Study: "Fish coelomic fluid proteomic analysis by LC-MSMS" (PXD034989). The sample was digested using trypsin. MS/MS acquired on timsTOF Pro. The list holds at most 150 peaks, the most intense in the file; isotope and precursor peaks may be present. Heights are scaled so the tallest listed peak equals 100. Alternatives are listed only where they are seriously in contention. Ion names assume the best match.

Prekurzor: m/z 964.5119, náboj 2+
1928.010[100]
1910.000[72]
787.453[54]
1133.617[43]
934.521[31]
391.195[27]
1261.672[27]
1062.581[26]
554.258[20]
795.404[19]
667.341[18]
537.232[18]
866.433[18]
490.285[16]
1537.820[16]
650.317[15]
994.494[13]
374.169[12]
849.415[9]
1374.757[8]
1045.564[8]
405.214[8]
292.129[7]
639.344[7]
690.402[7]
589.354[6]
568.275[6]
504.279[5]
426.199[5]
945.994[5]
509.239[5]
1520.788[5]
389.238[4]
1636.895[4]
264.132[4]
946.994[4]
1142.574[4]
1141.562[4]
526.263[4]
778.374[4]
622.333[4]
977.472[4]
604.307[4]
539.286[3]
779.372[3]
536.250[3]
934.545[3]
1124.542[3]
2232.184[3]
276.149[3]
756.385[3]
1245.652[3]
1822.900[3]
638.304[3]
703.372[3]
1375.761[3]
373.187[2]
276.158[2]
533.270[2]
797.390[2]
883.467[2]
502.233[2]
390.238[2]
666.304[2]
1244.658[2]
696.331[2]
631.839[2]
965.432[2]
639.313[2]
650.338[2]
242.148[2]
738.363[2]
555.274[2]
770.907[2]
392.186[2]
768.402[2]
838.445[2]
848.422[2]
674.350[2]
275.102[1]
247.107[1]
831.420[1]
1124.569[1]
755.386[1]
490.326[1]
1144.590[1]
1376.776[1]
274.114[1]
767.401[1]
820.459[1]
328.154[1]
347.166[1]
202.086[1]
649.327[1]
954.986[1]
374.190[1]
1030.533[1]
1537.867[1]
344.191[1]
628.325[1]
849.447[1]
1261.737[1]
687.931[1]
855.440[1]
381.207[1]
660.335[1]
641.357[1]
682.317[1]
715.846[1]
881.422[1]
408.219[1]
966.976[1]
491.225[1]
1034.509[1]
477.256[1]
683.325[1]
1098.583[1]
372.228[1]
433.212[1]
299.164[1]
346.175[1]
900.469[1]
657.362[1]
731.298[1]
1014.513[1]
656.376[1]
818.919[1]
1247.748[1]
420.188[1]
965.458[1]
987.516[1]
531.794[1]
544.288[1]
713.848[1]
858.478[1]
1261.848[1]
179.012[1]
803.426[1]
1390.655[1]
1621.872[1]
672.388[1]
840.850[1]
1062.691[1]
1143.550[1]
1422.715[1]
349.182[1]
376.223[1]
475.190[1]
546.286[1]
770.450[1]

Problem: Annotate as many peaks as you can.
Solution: 242.148 internal LQ; 264.132 a2; 274.114 b2-18; 275.102 b2-17; 276.158 y2; 292.129 b2; 346.175 internal FPT; 373.187 b3-18; 374.169 b3-17; 374.190 b3-18 13C; 376.223 internal VYL; 389.238 y3; 390.238 y3 13C; 391.195 b3; 405.214 internal YLQ; 426.199 internal YVY; 490.285 y4; 504.279 internal VYLQ; 526.263 a4; 531.794 y9(2+); 536.250 b4-18; 537.232 b4-17; 539.286 internal YVYL; 554.258 b4; 589.354 y5; 622.333 y11-18(2+); 639.344 a5; 649.327 b5-18; 650.317 b5-17; 667.341 b5; 672.388 y6-18; 690.402 y6; 767.401 a6; 778.374 b6-17; 779.372 b6-17 13C; 787.453 y7; 795.404 b6; 838.445 a7; 848.422 b7-18; 849.415 b7-17; 866.433 b7; 934.521 y8; 977.472 b8-17; 994.494 b8; 1062.581 y9; 1124.542 b9-17; 1133.617 y10; 1141.562 b9; 1142.574 b9 13C; 1244.658 y11-17; 1245.652 y11-17 13C; 1261.672 y11; 1374.757 y12; 1375.761 y12 13C; 1376.776 y12 13C2; 1520.788 y13-17; 1537.820 y13; 1636.895 y14; 1928.010 p

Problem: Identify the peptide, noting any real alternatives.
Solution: QYVYLQAQFPTVTLEK
P(correct): 99%

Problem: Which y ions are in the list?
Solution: y2, y3, y4, y5, y6, y7, y8, y9, y10, y11, y12, y13 and y14.

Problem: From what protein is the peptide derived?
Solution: Complement C3-like (LOC113053189, A0A6P6KQU4, Carassius auratus), residues 109 to 124 (not unique: other genes encoding it, 2).

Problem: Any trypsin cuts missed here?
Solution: Zero missed sites.